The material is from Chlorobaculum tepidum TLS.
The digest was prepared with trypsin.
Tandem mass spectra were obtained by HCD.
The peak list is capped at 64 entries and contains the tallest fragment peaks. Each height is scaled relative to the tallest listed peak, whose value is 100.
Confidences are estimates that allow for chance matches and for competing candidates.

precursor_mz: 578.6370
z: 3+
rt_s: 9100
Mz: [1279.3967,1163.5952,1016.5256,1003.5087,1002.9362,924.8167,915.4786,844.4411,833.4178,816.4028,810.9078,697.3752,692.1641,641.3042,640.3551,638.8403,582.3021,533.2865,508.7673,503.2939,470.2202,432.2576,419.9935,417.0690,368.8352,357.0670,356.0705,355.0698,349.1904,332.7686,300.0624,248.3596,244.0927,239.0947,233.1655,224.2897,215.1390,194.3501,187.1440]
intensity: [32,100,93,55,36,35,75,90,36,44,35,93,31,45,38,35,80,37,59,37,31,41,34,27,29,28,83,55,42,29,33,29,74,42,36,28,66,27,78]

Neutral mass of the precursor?
That works out to 1732.889 Da: (m/z − 1.00728) × 3.

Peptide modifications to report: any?
None to report.

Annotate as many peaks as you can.
432.2576 y4; 503.2939 y5 +A; 640.3551 y6 +H; 697.3752 y7 +G; 349.1904 y7 2+; 844.4411 y8 +F; 915.4786 y9 +A; 1016.5256 y10 +T; 508.7673 y10 2+; 1163.5952 y11 +F; 582.3021 y11 2+; 638.8403 y12 2+ +L; 810.9078 y15 2+ +TNE; 215.1390 b2 +LT; 187.1440 a2; 244.0927 int. NE

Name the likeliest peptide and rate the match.
  LTNELFTAFGHAVTGR (99%)

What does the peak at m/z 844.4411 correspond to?
At m/z 844.4411: y8, corresponding to the last 8 residues (FGHAVTGR), charge 1+.

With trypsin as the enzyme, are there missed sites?
The peptide contains none.

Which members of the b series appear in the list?
b2.